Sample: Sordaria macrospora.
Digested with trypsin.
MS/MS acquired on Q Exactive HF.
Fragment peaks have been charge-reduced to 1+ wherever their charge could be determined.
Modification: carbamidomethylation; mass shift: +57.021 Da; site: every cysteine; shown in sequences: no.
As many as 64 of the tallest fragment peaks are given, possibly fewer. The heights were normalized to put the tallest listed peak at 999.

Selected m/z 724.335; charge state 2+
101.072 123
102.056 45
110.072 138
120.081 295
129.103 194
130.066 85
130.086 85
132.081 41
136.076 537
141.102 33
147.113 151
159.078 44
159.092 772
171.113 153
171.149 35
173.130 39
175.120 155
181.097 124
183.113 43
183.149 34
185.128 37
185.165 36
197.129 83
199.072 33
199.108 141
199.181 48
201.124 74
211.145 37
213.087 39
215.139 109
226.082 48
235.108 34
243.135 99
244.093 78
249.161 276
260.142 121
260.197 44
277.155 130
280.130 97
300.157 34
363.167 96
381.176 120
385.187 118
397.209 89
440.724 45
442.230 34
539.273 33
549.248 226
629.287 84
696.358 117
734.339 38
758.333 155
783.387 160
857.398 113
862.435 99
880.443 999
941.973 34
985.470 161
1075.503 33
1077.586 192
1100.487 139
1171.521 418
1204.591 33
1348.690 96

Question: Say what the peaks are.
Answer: y1 = 175.120, y4 = 629.287, y5 = 758.333, y6 = 857.398, y7 = 985.470, y8 = 1100.487, y9 = 1171.521, b2 = 277.155, a2 = 249.161, imm. Q = 101.072, imm. E = 102.056, imm. F = 120.081, imm. Y = 136.076

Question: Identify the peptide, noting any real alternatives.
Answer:
1. IYADQVEFFCR [near certain]